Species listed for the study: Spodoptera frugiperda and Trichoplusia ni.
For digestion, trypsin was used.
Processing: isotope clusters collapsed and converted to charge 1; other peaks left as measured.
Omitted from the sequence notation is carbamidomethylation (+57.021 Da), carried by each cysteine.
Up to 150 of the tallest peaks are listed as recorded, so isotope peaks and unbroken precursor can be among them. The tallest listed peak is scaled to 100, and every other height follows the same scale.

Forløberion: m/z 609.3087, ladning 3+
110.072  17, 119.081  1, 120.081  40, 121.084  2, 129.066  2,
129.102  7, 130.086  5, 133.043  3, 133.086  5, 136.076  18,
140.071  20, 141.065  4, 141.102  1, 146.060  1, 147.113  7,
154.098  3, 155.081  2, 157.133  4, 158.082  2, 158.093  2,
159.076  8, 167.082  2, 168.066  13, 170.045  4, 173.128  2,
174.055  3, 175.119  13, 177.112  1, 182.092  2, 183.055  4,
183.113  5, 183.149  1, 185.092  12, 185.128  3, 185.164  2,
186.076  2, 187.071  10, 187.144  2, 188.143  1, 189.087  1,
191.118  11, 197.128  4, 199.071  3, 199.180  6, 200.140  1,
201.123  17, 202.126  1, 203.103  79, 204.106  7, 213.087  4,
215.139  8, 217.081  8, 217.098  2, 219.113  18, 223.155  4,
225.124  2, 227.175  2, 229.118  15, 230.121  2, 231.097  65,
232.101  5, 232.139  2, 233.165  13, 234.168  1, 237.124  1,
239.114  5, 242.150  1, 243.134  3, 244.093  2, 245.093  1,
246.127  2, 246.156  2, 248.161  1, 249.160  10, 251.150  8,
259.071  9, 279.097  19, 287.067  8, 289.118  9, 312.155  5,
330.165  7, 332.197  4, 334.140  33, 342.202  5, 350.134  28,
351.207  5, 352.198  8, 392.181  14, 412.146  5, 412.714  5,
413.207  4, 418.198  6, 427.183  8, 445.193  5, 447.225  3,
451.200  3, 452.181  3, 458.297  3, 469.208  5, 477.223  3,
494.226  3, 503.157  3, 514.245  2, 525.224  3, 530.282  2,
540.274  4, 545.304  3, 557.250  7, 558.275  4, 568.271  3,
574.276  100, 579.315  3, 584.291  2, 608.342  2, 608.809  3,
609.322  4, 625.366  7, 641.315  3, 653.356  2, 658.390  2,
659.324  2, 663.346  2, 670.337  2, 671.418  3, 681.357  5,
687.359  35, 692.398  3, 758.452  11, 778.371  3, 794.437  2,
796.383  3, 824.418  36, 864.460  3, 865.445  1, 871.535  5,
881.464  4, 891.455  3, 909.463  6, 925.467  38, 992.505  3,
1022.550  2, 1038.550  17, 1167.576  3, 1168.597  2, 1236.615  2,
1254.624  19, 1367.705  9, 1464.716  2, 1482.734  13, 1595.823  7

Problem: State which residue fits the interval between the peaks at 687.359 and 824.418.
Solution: The distance between the peaks is 137.059, which fits the residue mass of histidine (H), 137.059.

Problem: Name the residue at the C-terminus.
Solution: It is arginine (R).

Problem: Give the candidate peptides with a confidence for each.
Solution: TEIDLSELTHLPACAR
P(correct): 99%
Also possible: nothing close

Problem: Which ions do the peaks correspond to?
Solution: 110.072 imm. H, 133.043 imm. C(cam), 158.093 y1-NH3+, 173.128 int(LS-CO), 175.119 y1+, 183.113 int(LS-H2O), 187.144 int(LT-CO), 189.087 int(SE-CO), 197.128 int(LT-H2O), 199.071 int(SE-H2O), 201.123 int(LS), 202.126 int(LS) M+1, 203.103 a2+, 204.106 a2+ M+1, 213.087 b2-H2O+, 215.139 int(LT), 217.081 int(SE), 223.155 int(HL-CO), 225.124 int(EI-H2O), 229.118 int(ID), 230.121 int(ID) M+1, 231.097 b2+, 232.101 b2+ M+1, 239.114 y4++, 243.134 int(EI), 246.156 y2+, 251.150 int(HL), 312.155 int(LSE-H2O), 330.165 int(LSE), 342.202 int(IDL), 352.198 int(LTH), 412.714 y7++, 445.193 int(DLSE), 477.223 y4+, 557.250 y5-NH3+, 574.276 y5+, 641.315 b6-H2O+, 659.324 b6+, 670.337 y6-NH3+, 687.359 y6+, 824.418 y7+, 925.467 y8+, 1038.550 y9+, 1236.615 y11-H2O+, 1254.624 y11+, 1367.705 y12+, 1464.716 y13-H2O+, 1482.734 y13+, 1595.823 y14+

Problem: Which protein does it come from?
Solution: Disco-interacting protein 2 isoform X6 (LOC118267499, A0A9R0D279, Spodoptera frugiperda), residues 212 to 227.

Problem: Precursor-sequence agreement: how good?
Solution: Compared with the calculated m/z (609.3086), the error amounts to +0.1 ppm.

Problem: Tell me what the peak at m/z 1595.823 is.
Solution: m/z 1595.823 is identified as y14+, representing the last 14 residues (IDLSELTHLPACAR), charge 1+.

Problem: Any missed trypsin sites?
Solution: Missed sites: 0.